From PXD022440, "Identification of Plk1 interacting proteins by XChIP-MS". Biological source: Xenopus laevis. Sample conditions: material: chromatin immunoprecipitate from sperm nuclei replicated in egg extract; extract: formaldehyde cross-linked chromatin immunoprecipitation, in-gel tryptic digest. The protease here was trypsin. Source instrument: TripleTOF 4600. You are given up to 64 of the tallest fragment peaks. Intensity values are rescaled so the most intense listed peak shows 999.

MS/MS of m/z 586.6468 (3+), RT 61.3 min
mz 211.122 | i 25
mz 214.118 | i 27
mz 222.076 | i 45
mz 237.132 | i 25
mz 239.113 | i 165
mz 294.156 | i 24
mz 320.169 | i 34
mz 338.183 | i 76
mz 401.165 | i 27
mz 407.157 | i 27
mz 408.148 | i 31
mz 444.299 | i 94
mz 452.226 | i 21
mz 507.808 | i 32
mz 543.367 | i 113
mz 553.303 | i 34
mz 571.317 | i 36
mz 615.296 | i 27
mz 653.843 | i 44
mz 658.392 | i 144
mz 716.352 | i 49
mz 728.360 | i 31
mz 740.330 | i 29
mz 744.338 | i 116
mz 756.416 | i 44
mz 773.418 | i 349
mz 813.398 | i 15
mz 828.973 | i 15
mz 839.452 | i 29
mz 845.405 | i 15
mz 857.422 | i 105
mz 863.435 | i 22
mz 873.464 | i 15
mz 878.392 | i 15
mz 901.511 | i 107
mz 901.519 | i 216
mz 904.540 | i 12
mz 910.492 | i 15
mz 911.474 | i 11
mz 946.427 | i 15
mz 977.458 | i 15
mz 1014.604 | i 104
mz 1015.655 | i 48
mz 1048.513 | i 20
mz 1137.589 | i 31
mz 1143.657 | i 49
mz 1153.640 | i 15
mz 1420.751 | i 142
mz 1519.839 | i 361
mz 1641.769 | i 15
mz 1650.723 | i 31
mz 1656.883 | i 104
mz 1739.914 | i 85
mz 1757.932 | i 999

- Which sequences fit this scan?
  1) THVNYEIKDDVAVVR, near certain, 99%

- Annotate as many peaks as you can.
  444.299: y(4)
543.367: y(5)
658.392: y(6)
773.418: y(7)
901.511: y(8)
1014.604: y(9)
507.808: y(9)++
1143.657: y(10)
653.843: y(11)++
1420.751: y(12)
1519.839: y(13)
1656.883: y(14)
239.113: b(2)
338.183: b(3)
452.226: b(4)
615.296: b(5)
744.338: b(6)
857.422: b(7)
320.169: b(3)-H2O
211.122: a(2)
1757.932: parent
407.157: internal NYE